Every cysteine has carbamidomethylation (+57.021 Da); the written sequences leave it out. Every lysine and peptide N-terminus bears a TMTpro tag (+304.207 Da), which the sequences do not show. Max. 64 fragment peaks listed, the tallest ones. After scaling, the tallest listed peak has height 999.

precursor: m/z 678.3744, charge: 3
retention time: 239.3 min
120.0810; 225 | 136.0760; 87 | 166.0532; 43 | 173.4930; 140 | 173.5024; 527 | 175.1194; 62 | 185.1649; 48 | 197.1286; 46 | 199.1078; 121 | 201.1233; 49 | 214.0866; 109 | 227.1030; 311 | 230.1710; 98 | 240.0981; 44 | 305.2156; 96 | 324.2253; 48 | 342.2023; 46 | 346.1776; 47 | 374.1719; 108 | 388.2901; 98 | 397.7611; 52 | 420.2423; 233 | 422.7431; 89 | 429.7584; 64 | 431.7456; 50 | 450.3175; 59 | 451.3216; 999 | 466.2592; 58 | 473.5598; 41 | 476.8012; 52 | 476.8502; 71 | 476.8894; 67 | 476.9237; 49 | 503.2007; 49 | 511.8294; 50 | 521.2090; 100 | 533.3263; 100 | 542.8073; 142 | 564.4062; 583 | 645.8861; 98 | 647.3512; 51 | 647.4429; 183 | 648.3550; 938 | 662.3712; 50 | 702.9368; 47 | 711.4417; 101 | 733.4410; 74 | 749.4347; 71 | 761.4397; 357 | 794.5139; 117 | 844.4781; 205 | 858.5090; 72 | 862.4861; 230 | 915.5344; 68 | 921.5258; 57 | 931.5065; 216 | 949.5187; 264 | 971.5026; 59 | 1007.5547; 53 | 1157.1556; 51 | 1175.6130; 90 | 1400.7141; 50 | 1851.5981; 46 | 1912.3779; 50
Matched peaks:
| m/z | ion |
|---|---|
| 451.3216 | y1 +K |
| 564.4062 | y2 +I |
| 711.4417 | y3 +M[Oxidation] |
| 858.5090 | y4 +F |
| 429.7584 | y4^2+ |
| 542.8073 | y6^2+ +PE |
| 420.2423 | b1 +D |
| 533.3263 | b2 +I |
| 648.3550 | b3 +D |
| 761.4397 | b4 +I |
| 862.4861 | b5 +T |
| 949.5187 | b6 +S |
| 1175.6130 | b8 +PE |
| 647.4429 | y3-CH4SO |
| 794.5139 | y4-CH4SO |
| 397.7611 | y4-CH4SO^2+ |
| 844.4781 | b5-H2O |
| 931.5065 | b6-H2O |
| 733.4410 | a4 |
| 921.5258 | a6 |
| 199.1078 | internal-PE-CO |
| 227.1030 | internal-PE |
| 342.2023 | internal-IDI |
| 374.1719 | internal-PEF |
| 521.2090 | internal-PEFM[Oxidation] |
| 120.0810 | imm(F) |
| 305.2156 | whole tag |
Proposed peptide: DIDITSPEFM[Oxidation]IK
Reliability: firm, 99%
Modified residues: oxidation on M10; Precursor error: -1.7 ppm; Explained intensity: 69%; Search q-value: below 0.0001; Protein's organism: Mus musculus; Measured neutral mass: 2032.101 Da

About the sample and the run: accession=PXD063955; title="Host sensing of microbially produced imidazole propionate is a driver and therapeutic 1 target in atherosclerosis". The sample was taken from Mus musculus. The digestion used trypsin. Fragmentation by HCD; spectra measured on Orbitrap Fusion.